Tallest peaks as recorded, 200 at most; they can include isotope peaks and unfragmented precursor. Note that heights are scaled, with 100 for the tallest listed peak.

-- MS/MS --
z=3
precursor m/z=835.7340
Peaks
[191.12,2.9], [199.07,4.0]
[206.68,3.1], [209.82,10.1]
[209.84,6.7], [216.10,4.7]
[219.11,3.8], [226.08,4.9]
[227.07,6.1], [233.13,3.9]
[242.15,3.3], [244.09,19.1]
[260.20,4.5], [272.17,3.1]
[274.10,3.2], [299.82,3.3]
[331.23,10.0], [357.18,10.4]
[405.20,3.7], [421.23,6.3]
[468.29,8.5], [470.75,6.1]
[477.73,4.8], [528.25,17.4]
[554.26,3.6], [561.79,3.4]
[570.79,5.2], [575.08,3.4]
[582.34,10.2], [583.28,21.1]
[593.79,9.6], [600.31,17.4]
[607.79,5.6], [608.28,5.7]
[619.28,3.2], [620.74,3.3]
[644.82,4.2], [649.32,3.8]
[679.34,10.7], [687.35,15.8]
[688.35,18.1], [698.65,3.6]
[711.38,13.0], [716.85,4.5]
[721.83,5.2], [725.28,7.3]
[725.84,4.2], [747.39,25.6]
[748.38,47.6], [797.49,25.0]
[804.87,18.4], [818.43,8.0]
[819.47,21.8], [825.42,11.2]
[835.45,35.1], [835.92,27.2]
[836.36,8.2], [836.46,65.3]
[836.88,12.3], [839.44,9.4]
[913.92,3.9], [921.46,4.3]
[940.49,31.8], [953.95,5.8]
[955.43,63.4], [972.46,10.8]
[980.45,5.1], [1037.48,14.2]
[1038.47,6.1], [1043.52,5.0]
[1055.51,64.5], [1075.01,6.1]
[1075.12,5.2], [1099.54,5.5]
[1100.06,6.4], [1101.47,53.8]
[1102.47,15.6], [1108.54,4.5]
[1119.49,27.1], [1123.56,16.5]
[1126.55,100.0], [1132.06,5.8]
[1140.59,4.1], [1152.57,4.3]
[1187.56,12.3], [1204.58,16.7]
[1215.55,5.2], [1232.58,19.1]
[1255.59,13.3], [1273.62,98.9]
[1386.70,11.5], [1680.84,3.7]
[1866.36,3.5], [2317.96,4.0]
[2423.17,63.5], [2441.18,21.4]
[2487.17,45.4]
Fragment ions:
260.20  y2 +LK
331.23  y3 +A
468.29  y4 +H
582.34  y5 +N
711.38  y6 +E
839.44  y7 +Q
940.49  y8 +T
470.75  y8²⁺
1055.51  y9 +D
1126.55  y10 +A
1273.62  y11 +F
1386.70  y12 +I
1075.01  y18²⁺
244.09  b2 +QD
357.18  b3 +L
600.31  b5 +SR
825.42  b7 +PQ
972.46  b8 +M[+15.9949]
1119.49  b9 +M[+15.9949]
1232.58  b10 +I
725.84  b12²⁺ +FA
1108.54  y10-H2O
226.08  b2-H2O
227.07  b2-NH3
583.28  b5-NH3
955.43  b8-NH3
477.73  b8-H2O²⁺
1101.47  b9-H2O
1215.55  b10-NH3
607.79  b10-H2O²⁺
608.28  b10-NH3²⁺
716.85  b12-H2O²⁺
216.10  a2
1204.58  a10
191.12  internal FA-CO
219.11  internal FA
1102.47  b9-H2O+i
Likeliest peptide: QDLSRPQM[+15.9949]M[+15.9949]IFADTQENHALK - 99%
Elemental formula: C105H169N31O36S2 | Theoretical neutral mass: 2504.1788 Da | Mass error: +0.5 ppm | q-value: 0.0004 | Taxon: Nitrososphaera viennensis | Residues whose order the peaks leave open: Q1-D2, S4-R5, P6-Q7, L20-K21

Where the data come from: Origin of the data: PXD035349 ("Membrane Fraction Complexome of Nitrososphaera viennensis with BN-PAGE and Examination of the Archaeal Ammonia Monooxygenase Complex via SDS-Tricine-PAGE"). The sample was obtained from Nitrososphaera viennensis EN76. Sample details: strain: EN76; material: membrane fraction; medium: freshwater medium with ammonium chloride and pyruvate; setting: continuous bioreactor culture; extract: n-dodecyl-beta-D-maltoside solubilised membrane proteins, gel bands. The proteins were cleaved with trypsin. The mass spectrometer was Q Exactive HF. The software merged each recognised isotope cluster into one peak at charge 1.